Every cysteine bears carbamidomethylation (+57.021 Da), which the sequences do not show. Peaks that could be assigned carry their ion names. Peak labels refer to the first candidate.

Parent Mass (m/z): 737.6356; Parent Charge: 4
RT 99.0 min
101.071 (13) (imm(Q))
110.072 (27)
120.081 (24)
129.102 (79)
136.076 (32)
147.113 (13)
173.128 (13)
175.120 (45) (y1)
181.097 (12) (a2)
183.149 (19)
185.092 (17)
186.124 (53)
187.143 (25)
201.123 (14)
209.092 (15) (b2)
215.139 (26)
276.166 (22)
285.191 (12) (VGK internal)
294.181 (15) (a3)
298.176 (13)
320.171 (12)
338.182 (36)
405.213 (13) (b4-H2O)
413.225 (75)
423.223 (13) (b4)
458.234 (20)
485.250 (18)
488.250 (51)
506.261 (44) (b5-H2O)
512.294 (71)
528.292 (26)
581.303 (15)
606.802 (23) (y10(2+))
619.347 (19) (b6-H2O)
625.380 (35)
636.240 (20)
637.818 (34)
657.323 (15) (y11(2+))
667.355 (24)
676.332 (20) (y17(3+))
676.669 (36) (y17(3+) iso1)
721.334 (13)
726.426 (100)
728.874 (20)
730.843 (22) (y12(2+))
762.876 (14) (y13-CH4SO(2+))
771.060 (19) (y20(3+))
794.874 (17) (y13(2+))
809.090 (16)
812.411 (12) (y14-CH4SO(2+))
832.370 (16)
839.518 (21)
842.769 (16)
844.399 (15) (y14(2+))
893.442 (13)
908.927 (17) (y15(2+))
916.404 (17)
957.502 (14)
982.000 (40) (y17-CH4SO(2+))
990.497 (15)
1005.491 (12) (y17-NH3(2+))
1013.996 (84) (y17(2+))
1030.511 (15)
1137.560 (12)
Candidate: (-17.03)-QPITTIVGKPIEVQM(+15.99)TPQPSREEVDR
Assignment confidence: strong, 90%
Alternatives: none
PTMs: cyclisation to pyroglutamate on the N-terminus and oxidation on M15; Elemental formula: C127H211N35O43S; Precursor error: +0.4 ppm; Backbone bonds with an ion: 11 of 25; Protein's organism: Mus musculus; Order taken from the database: Q1-P2, I3-T4, T5-I6, V7-K9, P10-I11, P17-D25

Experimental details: Organism of origin: Mus musculus. Conditions of this sample: genotype: wild type; material: intestine; extract: integral membrane fraction (carbonate-extracted); time: adult. The peptides come from proteins digested with trypsin.